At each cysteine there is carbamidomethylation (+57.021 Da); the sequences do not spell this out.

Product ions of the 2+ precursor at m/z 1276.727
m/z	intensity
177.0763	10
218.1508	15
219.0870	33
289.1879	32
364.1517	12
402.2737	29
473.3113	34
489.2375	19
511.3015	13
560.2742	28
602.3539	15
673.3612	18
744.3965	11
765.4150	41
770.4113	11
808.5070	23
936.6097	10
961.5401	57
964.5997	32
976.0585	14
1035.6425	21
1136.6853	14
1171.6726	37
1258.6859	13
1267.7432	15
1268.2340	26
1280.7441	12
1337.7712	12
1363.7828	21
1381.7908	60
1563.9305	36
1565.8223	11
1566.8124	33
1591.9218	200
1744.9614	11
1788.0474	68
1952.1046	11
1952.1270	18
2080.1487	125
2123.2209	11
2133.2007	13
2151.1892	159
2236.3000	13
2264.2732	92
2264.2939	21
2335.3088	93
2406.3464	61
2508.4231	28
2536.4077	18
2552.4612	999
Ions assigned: y2 = 218.1508, y3 = 289.1879, internal-YEA = 364.1517, y4 = 402.2737, y5 = 473.3113, internal-PVYE = 489.2375, b4 = 511.3015, internal-PVYEA = 560.2742, y6 = 602.3539, internal-PVYEAL = 673.3612, y7 = 765.4150, b7 = 808.5070, a9 = 936.6097, y9 = 961.5401, b9 = 964.5997, b19^2 = 976.0585, b10 = 1035.6425, b11 = 1136.6853, y11 = 1171.6726, b13 = 1280.7441, b14-H2O = 1363.7828, b14 = 1381.7908, a16 = 1563.9305, b16 = 1591.9218, y18 = 1744.9614, b18 = 1788.0474, b20 = 2080.1487, b21-H2O = 2133.2007, b21 = 2151.1892, b22 = 2264.2732, b23 = 2335.3088, b24 = 2406.3464, p = 2552.4612
Suggested sequence: RKPEALLGVATGSTPLPVYEALAAK
ID confidence: confident
Chemical formula: C116H194N30O34; Matched intensity: 89%; Backbone bonds with an ion: 15 of 24; Residues whose order the peaks leave open: R1-E4, A5-L7, G8-V9, G12-S13, P15-L16, P17-V18

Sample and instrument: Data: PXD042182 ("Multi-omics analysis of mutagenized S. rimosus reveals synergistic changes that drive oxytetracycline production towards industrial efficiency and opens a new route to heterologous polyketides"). The sample under study is from Streptomyces rimosus subsp. rimosus. The sample: material: cells. Protease used: trypsin. MS used: Q Exactive HF. Fragment m/z values are singly charged equivalents where a charge could be assigned, and as recorded otherwise.